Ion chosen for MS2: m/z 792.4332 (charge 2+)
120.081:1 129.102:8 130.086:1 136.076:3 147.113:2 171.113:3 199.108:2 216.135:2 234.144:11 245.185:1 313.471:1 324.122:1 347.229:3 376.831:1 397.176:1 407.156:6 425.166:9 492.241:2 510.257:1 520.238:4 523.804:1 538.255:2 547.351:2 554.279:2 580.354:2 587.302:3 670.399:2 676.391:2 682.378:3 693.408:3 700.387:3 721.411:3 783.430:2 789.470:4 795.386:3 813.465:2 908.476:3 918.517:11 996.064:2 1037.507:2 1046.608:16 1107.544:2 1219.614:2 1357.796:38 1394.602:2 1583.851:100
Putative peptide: (-17.03)-QDPTIKELESIISK
Est. probability: 0.99
Monoisotopic mass: 1582.8454 Da | Precursor error: +4.1 ppm | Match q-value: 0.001 | Organism: Homo sapiens | Measured neutral mass: 1582.852 Da
Ions assigned: 147.113 y1 +K, 234.144 y2 +S, 347.229 y3 +I, 547.351 y5 +SI, 676.391 y6 +E, 789.470 y7 +L, 918.517 y8 +E, 1046.608 y9 +K, 523.804 y9(2+), 580.354 y10(2+) +I, 1357.796 y12 +PT, 324.122 b3 +(-17.03)-QDP, 425.166 b4 +T, 538.255 b5 +I, 795.386 b7 +KE, 908.476 b8 +L, 1037.507 b9 +E, 129.102 y1-18, 130.086 y1-17, 216.135 y2-18, 670.399 y12-18(2+), 407.156 b4-18, 520.238 b5-18, 510.257 b9-18(2+), 1219.614 b11-18, 783.430 precursor-18(2+), 1583.851 precursor, 171.113 int PT-28, 199.108 int PT

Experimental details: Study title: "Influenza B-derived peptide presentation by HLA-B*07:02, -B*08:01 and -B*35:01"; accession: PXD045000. Organism of origin: Homo sapiens. Sample details: strain: C1R.B*07:02; material: B-lymphoblastoid cells; genotype: transfected with HLA-B*07:02; treatment: uninfected; extract: HLA class I peptides immunopurified with W6/32 antibody; fraction: pool 3. No protease was used to prepare these peptides. Instrument of acquisition: Q Exactive.